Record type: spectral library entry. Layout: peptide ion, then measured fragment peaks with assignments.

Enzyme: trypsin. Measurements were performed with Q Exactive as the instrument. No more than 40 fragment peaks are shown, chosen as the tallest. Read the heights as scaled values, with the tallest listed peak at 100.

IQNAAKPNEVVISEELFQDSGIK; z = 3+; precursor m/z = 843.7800
[
	111.978 | 15
	120.081 | 63 = imm F
	129.103 | 61 = y1-H2O
	130.086 | 34 = y1-NH3
	131.118 | 36
	147.113 | 36 = y1
	189.087 | 12 = SE-CO internal
	200.139 | 11 = AK internal
	217.082 | 42 = SE internal
	225.123 | 11 = b2-NH3
	242.151 | 60 = b2
	317.218 | 12 = y3
	341.145 | 16 = PNE internal
	346.125 | 17 = SEE internal
	356.193 | 16 = b3
	404.251 | 56 = y4
	440.215 | 34 = PNEV internal
	459.210 | 14 = ISEE internal
	470.251 | 10
	498.268 | 29 = b5
	519.282 | 42 = y5
	568.309 | 16
	626.366 | 11 = b6
	639.359 | 12 = b12 2+
	647.335 | 25 = y6
	794.401 | 100 = y7
	907.484 | 47 = y8
	966.491 | 80 = b9
	1019.485 | 10 = y9-NH3
	1036.528 | 47 = y9
	1065.558 | 81 = b10
	1110.555 | 10
	1165.606 | 23
	1166.578 | 15
	1252.590 | 59 = y11
	1297.845 | 10
	1316.321 | 10
	1365.682 | 31 = y12
	1907.911 | 12
	2071.635 | 14
]
Estimated confidence: 99%